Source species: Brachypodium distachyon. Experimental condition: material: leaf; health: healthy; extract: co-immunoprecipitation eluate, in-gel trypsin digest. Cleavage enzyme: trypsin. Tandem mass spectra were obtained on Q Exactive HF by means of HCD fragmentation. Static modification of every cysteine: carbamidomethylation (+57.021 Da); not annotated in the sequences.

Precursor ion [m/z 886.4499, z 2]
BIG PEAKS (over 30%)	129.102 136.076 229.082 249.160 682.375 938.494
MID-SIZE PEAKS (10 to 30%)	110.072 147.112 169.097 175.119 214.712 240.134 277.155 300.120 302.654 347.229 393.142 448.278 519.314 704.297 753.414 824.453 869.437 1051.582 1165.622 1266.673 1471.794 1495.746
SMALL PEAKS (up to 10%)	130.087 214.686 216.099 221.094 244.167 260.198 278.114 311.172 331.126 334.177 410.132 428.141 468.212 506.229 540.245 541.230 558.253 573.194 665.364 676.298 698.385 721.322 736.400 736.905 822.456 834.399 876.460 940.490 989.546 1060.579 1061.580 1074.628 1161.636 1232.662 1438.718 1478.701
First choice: IYGGDTNINAAYATSLK (confident)
Modified residues: none
Molecular formula: C78H122N20O27
Mass error: +3.6 ppm
Share of listed intensity explained: 65%
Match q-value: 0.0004
From protein: Peroxidase (LOC100834256, A0A0Q3KU45)
Position in protein: 238-254
Neutral mass: 1770.885 Da
Residues whose order the peaks leave open: I1-Y2, G4-D5
Fragment ions: {"129.102": "y1-H2O", "130.087": "y1-NH3", "136.076": "Imm-Y", "147.112": "y1", "216.099": "int(TN)", "221.094": "int(YG)", "249.160": "a2", "260.198": "y2", "277.155": "b2", "278.114": "int(YGG)", "331.126": "int(DTN)", "334.177": "b3", "347.229": "y3", "393.142": "int(YGGD)", "448.278": "y4", "506.229": "b5", "519.314": "y5", "682.375": "y6", "704.297": "b7-NH3", "721.322": "b7", "753.414": "y7", "824.453": "y8", "834.399": "b8", "938.494": "y9", "1051.582": "y10", "1165.622": "y11", "1266.673": "y12", "1438.718": "y14", "1478.701": "y15-NH3", "1495.746": "y15"}